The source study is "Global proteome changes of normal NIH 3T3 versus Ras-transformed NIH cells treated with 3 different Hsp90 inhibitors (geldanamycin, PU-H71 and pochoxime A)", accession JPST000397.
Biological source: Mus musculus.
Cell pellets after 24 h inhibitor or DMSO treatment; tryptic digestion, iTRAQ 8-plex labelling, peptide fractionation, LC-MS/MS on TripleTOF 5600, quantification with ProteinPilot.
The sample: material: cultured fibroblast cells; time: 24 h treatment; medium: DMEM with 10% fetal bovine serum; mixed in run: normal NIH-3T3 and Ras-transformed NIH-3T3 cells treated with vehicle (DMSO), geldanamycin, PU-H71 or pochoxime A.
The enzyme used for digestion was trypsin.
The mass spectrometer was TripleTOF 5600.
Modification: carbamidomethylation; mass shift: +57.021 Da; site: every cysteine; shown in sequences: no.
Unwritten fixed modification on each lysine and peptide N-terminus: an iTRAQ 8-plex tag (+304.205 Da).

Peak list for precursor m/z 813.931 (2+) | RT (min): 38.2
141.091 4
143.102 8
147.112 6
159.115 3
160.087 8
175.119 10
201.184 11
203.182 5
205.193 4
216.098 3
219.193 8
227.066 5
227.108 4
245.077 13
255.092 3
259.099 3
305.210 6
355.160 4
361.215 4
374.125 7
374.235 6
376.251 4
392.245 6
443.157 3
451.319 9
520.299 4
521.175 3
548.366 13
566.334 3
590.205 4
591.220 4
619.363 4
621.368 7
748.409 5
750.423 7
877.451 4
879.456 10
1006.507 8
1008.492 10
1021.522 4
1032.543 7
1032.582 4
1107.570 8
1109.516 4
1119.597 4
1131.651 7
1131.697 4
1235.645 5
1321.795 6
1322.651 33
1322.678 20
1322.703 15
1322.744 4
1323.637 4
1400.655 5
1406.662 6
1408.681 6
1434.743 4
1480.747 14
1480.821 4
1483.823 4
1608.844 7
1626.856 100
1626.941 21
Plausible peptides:
1) SQVEEELFSVR 0.99
Modified residues: only the fixed ones
Elemental formula: C64[13C]7H115N18[15N]O24
Theoretical neutral mass: 1625.8568 Da
Intensity explained: 38%
Bond coverage: 9 of 10
Order not fixed by the main ion series: S9-V10
Assignments: y1 at 175.119; intact tag at 305.210; y3 at 361.215; b1 at 392.245; b2 at 520.299; b3 at 619.363; y5 at 621.368; b4 at 748.409; y6 at 750.423; b5 at 877.451; y7 at 879.456; b6 at 1006.507; y8 at 1008.492; y9 at 1107.570; b7 at 1119.597; y10 at 1235.645; b10-H2O at 1434.743; prec at 1626.856